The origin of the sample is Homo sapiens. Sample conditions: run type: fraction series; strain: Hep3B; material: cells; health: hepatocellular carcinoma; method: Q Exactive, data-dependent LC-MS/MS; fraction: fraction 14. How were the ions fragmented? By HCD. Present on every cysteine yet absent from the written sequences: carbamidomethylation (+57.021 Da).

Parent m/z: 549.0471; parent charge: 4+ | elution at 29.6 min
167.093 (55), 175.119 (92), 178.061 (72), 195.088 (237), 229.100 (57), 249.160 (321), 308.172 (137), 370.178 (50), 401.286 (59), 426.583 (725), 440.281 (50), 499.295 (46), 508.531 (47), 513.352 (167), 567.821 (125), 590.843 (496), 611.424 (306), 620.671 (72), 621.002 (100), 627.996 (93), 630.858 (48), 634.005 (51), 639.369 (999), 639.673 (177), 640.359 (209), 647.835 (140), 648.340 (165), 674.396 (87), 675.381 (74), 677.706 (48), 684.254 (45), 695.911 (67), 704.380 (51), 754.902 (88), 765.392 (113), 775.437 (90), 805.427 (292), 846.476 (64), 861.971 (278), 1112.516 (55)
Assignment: YIGHLTTLCHDRDPLILR
Chance of being right: 0.99
Chemical formula: C97H157N29O27S | Theoretical neutral mass: 2192.1524 Da | Error: +3.1 ppm | Intensity explained: 38% | Cleavages seen: 12 of 17 | Order taken from the database: Y1-I2, D11-D13, P14-L15
Annotated peaks:
167.093 55 none
175.119 92 y1
178.061 72 none
195.088 237 none
229.100 57 none
249.160 321 a2
308.172 137 internal IGH
370.178 50 none
401.286 59 y3
426.583 725 none
440.281 50 none
499.295 46 y8^2+
508.531 47 none
513.352 167 none
567.821 125 y9^2+
590.843 496 none
611.424 306 y5
620.671 72 y15^3+
621.002 100 y15^3+ isotope
627.996 93 none
630.858 48 none
634.005 51 none
639.369 999 none
639.673 177 y16^3+
640.359 209 none
647.835 140 y10^2+
648.340 165 y10^2+ isotope
674.396 87 none
675.381 74 none
677.706 48 none
684.254 45 none
695.911 67 none
704.380 51 y11^2+
754.902 88 y12^2+
765.392 113 none
775.437 90 none
805.427 292 y13^2+
846.476 64 none
861.971 278 y14^2+
1112.516 55 none